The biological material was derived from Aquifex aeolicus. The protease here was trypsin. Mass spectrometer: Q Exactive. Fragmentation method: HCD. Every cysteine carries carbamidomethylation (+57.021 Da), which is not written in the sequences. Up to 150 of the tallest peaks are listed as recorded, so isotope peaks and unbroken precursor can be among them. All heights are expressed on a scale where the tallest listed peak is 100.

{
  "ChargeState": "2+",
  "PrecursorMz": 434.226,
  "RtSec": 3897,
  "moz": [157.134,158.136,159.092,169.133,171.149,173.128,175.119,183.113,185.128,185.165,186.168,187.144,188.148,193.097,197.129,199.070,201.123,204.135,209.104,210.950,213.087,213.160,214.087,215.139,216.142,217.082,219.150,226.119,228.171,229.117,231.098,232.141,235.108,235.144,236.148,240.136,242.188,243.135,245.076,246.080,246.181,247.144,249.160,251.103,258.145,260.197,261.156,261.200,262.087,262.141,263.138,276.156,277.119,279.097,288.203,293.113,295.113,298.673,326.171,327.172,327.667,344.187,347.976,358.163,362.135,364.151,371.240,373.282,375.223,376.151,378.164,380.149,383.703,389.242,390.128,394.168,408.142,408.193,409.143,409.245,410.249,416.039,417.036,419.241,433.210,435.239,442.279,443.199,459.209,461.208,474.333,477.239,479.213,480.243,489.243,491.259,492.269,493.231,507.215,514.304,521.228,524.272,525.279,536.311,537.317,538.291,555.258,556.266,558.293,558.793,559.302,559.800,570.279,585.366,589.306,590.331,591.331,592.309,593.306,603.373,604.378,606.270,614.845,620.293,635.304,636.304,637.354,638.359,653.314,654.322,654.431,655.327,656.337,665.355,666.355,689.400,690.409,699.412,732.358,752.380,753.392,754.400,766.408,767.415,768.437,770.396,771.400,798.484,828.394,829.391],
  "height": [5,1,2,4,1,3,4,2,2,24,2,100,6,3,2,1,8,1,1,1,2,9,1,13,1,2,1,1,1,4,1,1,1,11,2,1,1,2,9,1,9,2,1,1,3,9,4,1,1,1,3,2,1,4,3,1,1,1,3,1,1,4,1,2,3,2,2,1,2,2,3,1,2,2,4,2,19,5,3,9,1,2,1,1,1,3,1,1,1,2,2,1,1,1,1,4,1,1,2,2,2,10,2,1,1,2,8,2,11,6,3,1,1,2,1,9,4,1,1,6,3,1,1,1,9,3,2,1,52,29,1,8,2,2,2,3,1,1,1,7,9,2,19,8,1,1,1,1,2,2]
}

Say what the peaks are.
246.181: y2 +VK; 409.245: y3 +Y; 524.272: y4 +D; 653.314: y5 +E; 383.703: y6++ +L; 215.139: b2 +TL; 459.209: b4 +ED; 228.171: y2-H2O; 635.304: y5-H2O; 197.129: b2-H2O; 326.171: b3-H2O; 187.144: a2; 217.082: int. ED-CO; 235.144: int. YV-CO; 243.135: int. LE; 245.076: int. ED; 251.103: int. DY-CO; 263.138: int. YV; 279.097: int. DY; 358.163: int. LED; 378.164: int. DYV; 390.128: int. EDY-H2O; 408.142: int. EDY; 521.228: int. LEDY; 188.148: a2 M+1; 216.142: b2 M+1; 236.148: int. YV-CO M+1; 246.080: int. ED M+1; 327.172: b3-H2O M+1; 409.143: int. EDY M+1; 410.249: y3 M+1; 525.279: y4 M+1; 636.304: y5-H2O M+1; 654.322: y5 M+1; 655.327: y5 M+2

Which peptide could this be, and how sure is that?
* TLEDYVK (confident)